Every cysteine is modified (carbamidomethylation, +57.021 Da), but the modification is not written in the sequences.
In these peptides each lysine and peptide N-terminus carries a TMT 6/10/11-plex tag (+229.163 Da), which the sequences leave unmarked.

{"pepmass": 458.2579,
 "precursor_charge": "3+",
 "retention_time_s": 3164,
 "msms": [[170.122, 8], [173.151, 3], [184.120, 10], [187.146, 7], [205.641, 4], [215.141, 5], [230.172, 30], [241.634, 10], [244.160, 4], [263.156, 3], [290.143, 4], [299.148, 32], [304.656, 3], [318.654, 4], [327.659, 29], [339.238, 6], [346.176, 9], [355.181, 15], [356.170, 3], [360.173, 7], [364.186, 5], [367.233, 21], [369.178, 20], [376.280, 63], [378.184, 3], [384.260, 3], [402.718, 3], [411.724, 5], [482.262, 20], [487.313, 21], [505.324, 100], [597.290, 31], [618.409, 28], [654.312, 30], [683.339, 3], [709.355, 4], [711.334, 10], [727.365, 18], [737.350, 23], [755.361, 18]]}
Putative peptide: HDDGTLEK
Chance of being right: 99%
Elemental formula: C53[13C]8H99N13[15N]2O20
Calculated mass: 1371.7400 Da
Precursor mass error: +8.6 ppm
Explained intensity: 86%
Bond coverage: 7 of 7
Protein: DNA-directed RNA polymerase subunit beta (rpoB, B8G1V8)
Taxon: Desulfitobacterium hafniense
Observed mass: 1371.752 Da
Peak identities: y2 at 505.324, y1 at 376.280, b3++ at 299.148, b3 at 597.290, b4 at 654.312, intact tag at 230.172, b4++ at 327.659, y3 at 618.409, b5-H2O at 737.350, b1 at 367.233, y2-H2O at 487.313, b5-H2O++ at 369.178, b2 at 482.262, a5 at 727.365, b5 at 755.361, b2++ at 241.634, b1++ at 184.120, internal TL-CO at 187.146, a1 at 339.238, internal TL at 215.141, b4-H2O++ at 318.654, b3-H2O++ at 290.143, y2-H2O++ at 244.160, b5++ at 378.184

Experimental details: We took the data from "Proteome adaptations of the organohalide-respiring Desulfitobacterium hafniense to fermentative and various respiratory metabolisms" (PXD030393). Organism(s): Desulfitobacterium hafniense DCB-2. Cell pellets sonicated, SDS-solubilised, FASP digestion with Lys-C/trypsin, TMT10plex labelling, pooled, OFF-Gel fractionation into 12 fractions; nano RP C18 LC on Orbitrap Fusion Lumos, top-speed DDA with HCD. Sample details: strain: DCB-2; material: cells; extract: OFF-Gel peptide fraction; fraction: 01. Cleavage enzyme: trypsin. The mass spectrometer used was Orbitrap Fusion Lumos, with HCD as the fragmentation method.